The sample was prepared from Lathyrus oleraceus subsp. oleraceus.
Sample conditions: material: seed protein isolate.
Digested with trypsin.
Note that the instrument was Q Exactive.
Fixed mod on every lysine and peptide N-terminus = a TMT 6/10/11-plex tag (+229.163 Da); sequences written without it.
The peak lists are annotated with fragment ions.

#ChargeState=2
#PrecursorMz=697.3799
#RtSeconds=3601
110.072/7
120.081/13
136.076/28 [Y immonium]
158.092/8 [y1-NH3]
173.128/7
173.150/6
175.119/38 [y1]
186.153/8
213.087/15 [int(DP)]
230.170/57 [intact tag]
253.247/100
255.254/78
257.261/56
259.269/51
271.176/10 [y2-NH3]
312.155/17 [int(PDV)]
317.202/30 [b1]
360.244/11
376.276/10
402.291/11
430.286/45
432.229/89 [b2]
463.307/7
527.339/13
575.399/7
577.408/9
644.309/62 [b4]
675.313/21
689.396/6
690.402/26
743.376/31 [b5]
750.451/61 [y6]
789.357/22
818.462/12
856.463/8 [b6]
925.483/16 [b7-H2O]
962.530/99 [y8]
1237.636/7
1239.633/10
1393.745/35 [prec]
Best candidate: SDPDVLSYLR
Match confidence: 0.99
Could also be: n/a
Elemental formula: C59[13C]4H101N14[15N]O20; Monoisotopic mass: 1392.7452 Da; Mass error: +0.0 ppm; Intensity explained: 53%; Bonds covered: 6 of 9